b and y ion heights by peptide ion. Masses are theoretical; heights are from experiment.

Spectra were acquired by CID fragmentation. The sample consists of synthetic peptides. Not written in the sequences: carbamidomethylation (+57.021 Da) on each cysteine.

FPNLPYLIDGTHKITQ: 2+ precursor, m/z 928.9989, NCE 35
1. 359.1714[9%] = b3
2. 361.2082[2%] = y3
3. 450.2327[1%] = y8^2
4. 472.2554[23%] = b4
5. 489.3031[8%] = y4
6. 563.3168[1%] = y10^2
7. 569.3082[3%] = b5
8. 626.3621[10%] = y5
9. 684.8510[5%] = b12^2
10. 693.3748[8%] = y12^2
11. 727.4097[3%] = y6
12. 732.3715[10%] = b6
13. 748.8984[36%] = b13^2
14. 749.9169[20%] = y13^2
15. 784.4312[48%] = y7
16. 805.4405[90%] = b14^2
17. 806.9383[25%] = y14^2
18. 845.4556[12%] = b7
19. 855.9643[100%] = b15^2
20. 899.4581[29%] = y8
21. 958.5397[14%] = b8
22. 1012.5422[15%] = y9
23. 1073.5667[41%] = b9
24. 1125.6262[9%] = y10
25. 1130.5880[1%] = b10
26. 1231.6357[3%] = b11
27. 1288.6896[5%] = y11
28. 1368.6947[15%] = b12
29. 1385.7423[78%] = y12
30. 1496.7897[6%] = b13
31. 1498.8264[7%] = y13
32. 1609.8737[3%] = b14
33. 1612.8694[6%] = y14
34. 1709.9221[1%] = y15
35. 1710.9214[1%] = b15

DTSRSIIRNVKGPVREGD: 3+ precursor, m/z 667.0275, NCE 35
1. 191.0663[1%] = y2
2. 217.0819[2%] = b2
3. 274.1272[1%] = b5^2
4. 288.1428[1%] = y5^2
5. 304.1139[1%] = b3
6. 320.1089[1%] = y3
7. 365.1799[1%] = y7^2
8. 387.2112[1%] = b7^2
9. 429.2274[6%] = y8^2
10. 460.2150[9%] = b4
11. 465.2618[34%] = b8^2
12. 476.2100[5%] = y4
13. 478.7616[3%] = y9^2
14. 522.2833[36%] = b9^2
15. 535.7831[11%] = y10^2
16. 547.2471[27%] = b5
17. 571.8174[7%] = b10^2
18. 575.2784[6%] = y5
19. 635.8649[46%] = b11^2
20. 670.3757[3%] = y12^2
21. 672.3311[15%] = y6
22. 712.9020[16%] = b13^2
23. 726.9177[17%] = y13^2
24. 729.3526[100%] = y7
25. 762.4363[23%] = b14^2
26. 770.4337[64%] = y14^2
27. 773.4152[16%] = b7
28. 840.4868[10%] = b15^2
29. 848.4843[2%] = y15^2
30. 857.4476[36%] = y8
31. 892.0003[2%] = y16^2
32. 905.0081[1%] = b16^2
33. 929.5163[3%] = b8
34. 942.5241[2%] = y17^2
35. 956.5160[19%] = y9
36. 1043.5592[1%] = b9
37. 1070.5588[25%] = y10
38. 1142.6277[1%] = b10
39. 1523.8652[1%] = b14

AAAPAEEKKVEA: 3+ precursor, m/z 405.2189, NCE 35
1. 143.0815[7%] = b2
2. 214.1186[3%] = b3
3. 219.0975[1%] = y2
4. 287.6816[1%] = y5^2
5. 311.1714[1%] = b4
6. 318.1660[1%] = y3
7. 352.2029[2%] = y6^2
8. 382.2085[1%] = b5
9. 416.7242[1%] = y7^2
10. 446.2609[1%] = y4
11. 452.2427[1%] = y8^2
12. 498.2797[1%] = b10^2
13. 500.7691[24%] = y9^2
14. 511.2511[1%] = b6
15. 536.2877[100%] = y10^2
16. 562.8010[1%] = b11^2
17. 571.8062[11%] = y11^2
18. 574.3559[1%] = y5
19. 703.3985[1%] = y6
20. 832.4411[1%] = y7
21. 903.4782[1%] = y8

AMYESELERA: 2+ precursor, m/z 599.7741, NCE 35
1. 203.0849[6%] = b2
2. 246.1561[10%] = y2
3. 309.1663[1%] = y5^2
4. 366.1482[6%] = b3
5. 375.1987[10%] = y3
6. 417.2036[1%] = y7^2
7. 488.2827[14%] = y4
8. 495.1908[14%] = b4
9. 498.7353[43%] = y8^2
10. 555.2502[100%] = b9^2
11. 564.2555[26%] = y9^2
12. 582.2228[46%] = b5
13. 617.3253[7%] = y5
14. 704.3574[26%] = y6
15. 711.2654[6%] = b6
16. 824.3495[7%] = b7
17. 833.4000[16%] = y7
18. 953.3921[11%] = b8
19. 996.4633[26%] = y8
20. 1109.4932[1%] = b9

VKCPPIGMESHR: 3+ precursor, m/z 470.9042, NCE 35
1. 175.1190[3%] = y1
2. 200.1086[1%] = y3^2
3. 228.1707[7%] = b2
4. 243.1307[1%] = b4^2
5. 264.6299[1%] = y4^2
6. 291.6570[3%] = b5^2
7. 312.1779[2%] = y2
8. 330.1501[4%] = y5^2
9. 348.1991[3%] = b6^2
10. 358.6609[8%] = y6^2
11. 376.7098[2%] = b7^2
12. 388.2013[10%] = b3
13. 399.2099[7%] = y3
14. 415.2029[2%] = y7^2
15. 442.2301[5%] = b8^2
16. 485.2541[2%] = b4
17. 506.7513[3%] = b9^2
18. 512.2557[40%] = y9^2
19. 528.2525[10%] = y4
20. 582.3068[2%] = b5
21. 592.2710[100%] = y10^2
22. 618.7968[4%] = b11^2
23. 656.3185[7%] = y11^2
24. 659.2930[3%] = y5
25. 695.3909[3%] = b6
26. 716.3145[15%] = y6
27. 752.4124[3%] = b7
28. 829.3985[1%] = y7
29. 883.4528[1%] = b8
30. 926.4512[2%] = y8
31. 1012.4954[1%] = b9
32. 1023.5040[1%] = y9
33. 1099.5275[1%] = b10